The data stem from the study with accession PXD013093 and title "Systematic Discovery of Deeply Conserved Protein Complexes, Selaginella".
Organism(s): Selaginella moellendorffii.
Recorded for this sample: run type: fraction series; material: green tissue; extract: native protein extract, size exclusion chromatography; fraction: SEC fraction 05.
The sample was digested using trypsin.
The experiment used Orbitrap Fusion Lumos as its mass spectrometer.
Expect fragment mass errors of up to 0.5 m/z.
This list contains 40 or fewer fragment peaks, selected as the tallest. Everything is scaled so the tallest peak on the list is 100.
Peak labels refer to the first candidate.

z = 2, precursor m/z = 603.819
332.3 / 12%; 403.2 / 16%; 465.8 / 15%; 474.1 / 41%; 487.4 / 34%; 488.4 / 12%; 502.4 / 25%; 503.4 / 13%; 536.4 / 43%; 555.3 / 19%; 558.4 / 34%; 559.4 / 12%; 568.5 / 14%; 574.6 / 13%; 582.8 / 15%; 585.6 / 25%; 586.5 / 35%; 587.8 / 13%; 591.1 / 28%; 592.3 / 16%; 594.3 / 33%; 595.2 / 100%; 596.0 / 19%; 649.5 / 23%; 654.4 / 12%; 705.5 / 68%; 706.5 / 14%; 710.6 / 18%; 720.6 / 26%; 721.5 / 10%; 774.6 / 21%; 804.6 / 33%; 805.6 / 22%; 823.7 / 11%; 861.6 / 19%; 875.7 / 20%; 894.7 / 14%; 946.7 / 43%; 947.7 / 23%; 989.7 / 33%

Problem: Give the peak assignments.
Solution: {"487.4": "y4", "558.4": "y5", "705.5": "y6", "804.6": "y7", "875.7": "y8", "946.7": "y9", "474.1": "y9²⁺", "332.3": "b3", "502.4": "b5", "649.5": "b6", "720.6": "b7", "595.2": "parent-H2O²⁺", "488.4": "y4 13C", "559.4": "y5 13C", "706.5": "y6 13C", "721.5": "b7 13C", "805.6": "y7 13C", "947.7": "y9 13C"}

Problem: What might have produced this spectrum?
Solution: FLAAVM(ox)APSQR
Probability: 99%

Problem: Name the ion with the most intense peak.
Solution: m/z 595.2 is identified as parent-H2O²⁺, representing the whole peptide after loss of water.

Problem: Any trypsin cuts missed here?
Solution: None were missed.